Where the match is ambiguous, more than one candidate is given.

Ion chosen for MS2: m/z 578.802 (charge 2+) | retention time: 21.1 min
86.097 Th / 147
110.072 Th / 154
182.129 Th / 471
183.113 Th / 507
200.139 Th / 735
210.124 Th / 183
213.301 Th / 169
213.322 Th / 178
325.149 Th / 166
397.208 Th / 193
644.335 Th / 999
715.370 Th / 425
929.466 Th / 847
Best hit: QVDVAPGESVR [probable]
Explained intensity: 65%
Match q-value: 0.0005
Order not shown by the fragments: Q1-V2, D3-V4, P6-R11
Fragment matches:
86.097 Th / 147 = unassigned
110.072 Th / 154 = unassigned
182.129 Th / 471 = unassigned
183.113 Th / 507 = unassigned
200.139 Th / 735 = a2
210.124 Th / 183 = b2-18
213.301 Th / 169 = unassigned
213.322 Th / 178 = unassigned
325.149 Th / 166 = b3-18
397.208 Th / 193 = unassigned
644.335 Th / 999 = y6
715.370 Th / 425 = y7
929.466 Th / 847 = y9

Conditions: The sample was sourced from Microbacterium sp. Experimental condition: strain: HG3. The digesting enzyme was trypsin. Spectra from Q Exactive HF.